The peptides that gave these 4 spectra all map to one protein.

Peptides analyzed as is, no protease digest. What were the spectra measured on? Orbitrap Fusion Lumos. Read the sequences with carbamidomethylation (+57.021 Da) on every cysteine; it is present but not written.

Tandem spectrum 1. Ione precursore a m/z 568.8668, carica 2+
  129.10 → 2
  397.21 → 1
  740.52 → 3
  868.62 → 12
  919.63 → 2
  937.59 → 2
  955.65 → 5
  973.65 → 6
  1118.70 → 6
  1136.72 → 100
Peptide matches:
- AKKRKKKSY [near certain, 99%]
Peak assignments:
| m/z | ion |
|---|---|
| 397.21 | y3 |
| 937.59 | y7 |
| 740.52 | b6 |
| 868.62 | b7 |
| 955.65 | b8 |
| 1136.72 | precursor |

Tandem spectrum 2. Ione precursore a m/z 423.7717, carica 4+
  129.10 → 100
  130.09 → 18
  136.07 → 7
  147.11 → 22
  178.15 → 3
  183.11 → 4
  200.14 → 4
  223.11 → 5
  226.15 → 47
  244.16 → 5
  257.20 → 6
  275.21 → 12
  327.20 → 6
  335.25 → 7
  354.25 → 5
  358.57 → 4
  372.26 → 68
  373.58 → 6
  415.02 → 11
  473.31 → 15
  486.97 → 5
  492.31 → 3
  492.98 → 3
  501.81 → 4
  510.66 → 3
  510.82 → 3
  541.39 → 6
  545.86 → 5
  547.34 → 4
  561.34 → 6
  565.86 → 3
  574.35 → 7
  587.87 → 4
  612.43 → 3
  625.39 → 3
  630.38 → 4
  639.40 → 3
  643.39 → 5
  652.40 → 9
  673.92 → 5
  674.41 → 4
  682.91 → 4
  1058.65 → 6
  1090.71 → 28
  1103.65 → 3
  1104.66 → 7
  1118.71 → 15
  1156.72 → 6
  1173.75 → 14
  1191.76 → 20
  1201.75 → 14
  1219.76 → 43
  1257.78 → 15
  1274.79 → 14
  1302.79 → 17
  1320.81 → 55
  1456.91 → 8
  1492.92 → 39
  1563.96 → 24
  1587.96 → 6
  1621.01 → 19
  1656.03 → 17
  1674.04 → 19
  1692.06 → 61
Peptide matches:
- AKKRKKKSYTTPKK [near certain, 99%]
Peak assignments:
| m/z | ion |
|---|---|
| 147.11 | y1 |
| 275.21 | y2 |
| 372.26 | y3 |
| 473.31 | y4 |
| 574.35 | y5 |
| 682.91 | y11++ |
| 1492.92 | y12 |
| 1621.01 | y13 |
| 200.14 | b2 |
| 612.43 | b5 |
| 1118.71 | b9 |
| 373.58 | b9+++ |
| 1219.76 | b10 |
| 1320.81 | b11 |
| 129.10 | y1-H2O |
| 130.09 | y1-NH3 |
| 257.20 | y2-H2O |
| 354.25 | y3-H2O |
| 673.92 | y11-H2O++ |
| 674.41 | y11-NH3++ |
| 183.11 | b2-NH3 |
| 1201.75 | b10-H2O |
| 1302.79 | b11-H2O |
| 1090.71 | a9 |
| 1191.76 | a10 |
| 1692.06 | precursor |
| 226.15 | int(PK) |
| 327.20 | int(TPK) |
| 541.39 | int(KKRK) |
| 136.07 | imm Y |

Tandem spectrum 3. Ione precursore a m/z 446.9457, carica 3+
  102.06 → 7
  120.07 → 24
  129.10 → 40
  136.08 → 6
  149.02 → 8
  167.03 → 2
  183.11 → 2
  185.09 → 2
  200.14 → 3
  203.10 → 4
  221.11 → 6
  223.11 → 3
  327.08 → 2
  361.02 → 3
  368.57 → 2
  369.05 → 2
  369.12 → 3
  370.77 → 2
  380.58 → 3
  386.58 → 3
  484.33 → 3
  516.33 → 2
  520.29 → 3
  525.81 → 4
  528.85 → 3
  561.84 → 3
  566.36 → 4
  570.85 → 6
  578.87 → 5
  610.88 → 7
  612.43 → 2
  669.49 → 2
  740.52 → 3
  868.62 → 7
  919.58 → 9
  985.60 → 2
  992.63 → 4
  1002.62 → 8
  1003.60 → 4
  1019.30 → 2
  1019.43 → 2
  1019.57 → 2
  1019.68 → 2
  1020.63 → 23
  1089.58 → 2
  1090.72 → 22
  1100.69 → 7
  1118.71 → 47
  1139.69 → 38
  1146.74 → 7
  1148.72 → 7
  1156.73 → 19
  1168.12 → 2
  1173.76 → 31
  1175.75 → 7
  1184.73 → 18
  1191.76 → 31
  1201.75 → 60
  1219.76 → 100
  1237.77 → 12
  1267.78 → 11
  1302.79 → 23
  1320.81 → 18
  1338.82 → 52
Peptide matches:
- AKKRKKKSYTT [near certain, 99%]
Peak assignments:
| m/z | ion |
|---|---|
| 120.07 | y1 |
| 221.11 | y2 |
| 1139.69 | y9 |
| 1267.78 | y10 |
| 200.14 | b2 |
| 484.33 | b4 |
| 612.43 | b5 |
| 740.52 | b6 |
| 370.77 | b6++ |
| 868.62 | b7 |
| 1118.71 | b9 |
| 1219.76 | b10 |
| 102.06 | y1-H2O |
| 203.10 | y2-H2O |
| 183.11 | b2-NH3 |
| 1100.69 | b9-H2O |
| 1201.75 | b10-H2O |
| 1090.72 | a9 |
| 1191.76 | a10 |
| 1338.82 | precursor |
| 136.08 | imm Y |

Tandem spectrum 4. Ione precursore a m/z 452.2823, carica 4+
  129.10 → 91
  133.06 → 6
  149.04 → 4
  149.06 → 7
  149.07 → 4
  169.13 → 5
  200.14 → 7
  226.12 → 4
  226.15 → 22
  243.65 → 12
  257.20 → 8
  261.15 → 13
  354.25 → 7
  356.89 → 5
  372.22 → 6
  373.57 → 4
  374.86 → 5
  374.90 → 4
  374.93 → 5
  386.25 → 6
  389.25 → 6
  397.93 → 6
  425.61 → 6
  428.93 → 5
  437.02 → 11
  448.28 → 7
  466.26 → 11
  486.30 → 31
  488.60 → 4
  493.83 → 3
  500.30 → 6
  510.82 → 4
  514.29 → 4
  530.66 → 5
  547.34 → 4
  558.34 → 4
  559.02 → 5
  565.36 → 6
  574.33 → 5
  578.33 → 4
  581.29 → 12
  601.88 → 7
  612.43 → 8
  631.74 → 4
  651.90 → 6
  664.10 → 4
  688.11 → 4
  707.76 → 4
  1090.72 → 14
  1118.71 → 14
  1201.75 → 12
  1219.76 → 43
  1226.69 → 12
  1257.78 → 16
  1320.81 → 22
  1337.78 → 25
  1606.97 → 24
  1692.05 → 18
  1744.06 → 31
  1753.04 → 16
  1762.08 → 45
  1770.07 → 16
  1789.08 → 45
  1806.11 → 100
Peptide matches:
- AKKRKKKSYTTPKKN [near certain, 99%]
Peak assignments:
| m/z | ion |
|---|---|
| 133.06 | y1 |
| 261.15 | y2 |
| 389.25 | y3 |
| 486.30 | y4 |
| 243.65 | y4++ |
| 1606.97 | y13 |
| 200.14 | b2 |
| 612.43 | b5 |
| 1118.71 | b9 |
| 373.57 | b9+++ |
| 1219.76 | b10 |
| 1320.81 | b11 |
| 372.22 | y3-NH3 |
| 1201.75 | b10-H2O |
| 651.90 | b11-H2O++ |
| 1090.72 | a9 |
| 354.25 | int(PKK) |

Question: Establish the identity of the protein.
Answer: Ubiquitin-ribosomal protein eS31 fusion protein (RPS27A, P62979, Homo sapiens).

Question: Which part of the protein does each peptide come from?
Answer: AKKRKKKSY (77-85), AKKRKKKSYTT (77-87), AKKRKKKSYTTPKK (77-90), AKKRKKKSYTTPKKN (77-91).

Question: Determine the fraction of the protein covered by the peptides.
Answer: 10%, that is 15 of 156 residues.